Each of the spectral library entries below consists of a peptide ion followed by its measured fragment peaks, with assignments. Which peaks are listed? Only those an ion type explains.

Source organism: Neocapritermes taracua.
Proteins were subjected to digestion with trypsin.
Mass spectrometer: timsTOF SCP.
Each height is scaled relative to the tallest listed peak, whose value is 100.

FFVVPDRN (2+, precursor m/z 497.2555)
267.146	47	a2+
272.132	3	y2-NH3+
295.142	45	b2+
346.211	3	int FVV
369.187	3	int PDR
394.208	23	b3+
465.282	2	a4+
484.210	20	y4-NH3+
493.278	3	b4+
501.237	100	y4+
583.273	7	y5-NH3+
600.304	62	y5+
699.369	91	y6+
846.437	12	y7+
ID confidence: very high, 99%